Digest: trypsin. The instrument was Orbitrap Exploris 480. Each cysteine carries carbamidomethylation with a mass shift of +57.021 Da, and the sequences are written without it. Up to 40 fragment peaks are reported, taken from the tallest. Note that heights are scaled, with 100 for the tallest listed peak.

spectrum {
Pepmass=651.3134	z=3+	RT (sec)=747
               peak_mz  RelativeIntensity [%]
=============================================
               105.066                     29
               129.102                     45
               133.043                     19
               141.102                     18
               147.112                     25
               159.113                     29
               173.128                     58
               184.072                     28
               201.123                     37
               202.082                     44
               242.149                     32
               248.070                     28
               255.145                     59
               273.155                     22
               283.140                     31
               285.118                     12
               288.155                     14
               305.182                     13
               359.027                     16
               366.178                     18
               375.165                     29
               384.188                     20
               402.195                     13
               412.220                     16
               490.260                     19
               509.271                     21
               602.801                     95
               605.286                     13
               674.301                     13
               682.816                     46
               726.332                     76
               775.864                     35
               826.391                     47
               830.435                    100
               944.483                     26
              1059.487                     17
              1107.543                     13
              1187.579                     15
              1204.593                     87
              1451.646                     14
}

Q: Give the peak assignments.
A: 147.112 (y1); 305.182 (y3); 490.260 (y5); 605.286 (y6); 830.435 (y8); 944.483 (y9); 1107.543 (y10); 1204.593 (y11); 602.801 (y11^2); 682.816 (y12^2); 1451.646 (y13); 726.332 (y13^2); 775.864 (y14^2); 826.391 (y15^2); 202.082 (b3); 402.195 (b5); 129.102 (y1-H2O); 201.123 (y2-NH3); 288.155 (y3-NH3); 1187.579 (y11-NH3); 674.301 (y12-NH3^2); 184.072 (b3-H2O); 283.140 (b4-H2O); 384.188 (b5-H2O); 248.070 (internal SC); 375.165 (internal PYN); 412.220 (internal PKDA); 133.043 (C(cam) immonium)

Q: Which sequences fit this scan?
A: GGSVTVSCPYNPKDANSAK (confidence 0.99)

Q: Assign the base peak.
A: The m/z 830.435 peak is y8, meaning the last 8 residues (PKDANSAK), charge 1+.

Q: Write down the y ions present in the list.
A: y1, y3, y5, y6, y8, y9, y10, y11, y12, y13, y14 and y15.

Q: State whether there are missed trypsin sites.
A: Missed sites: 1, after K13.

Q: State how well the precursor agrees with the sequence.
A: Referenced to the computed m/z of 651.3108, the error is +4.0 ppm.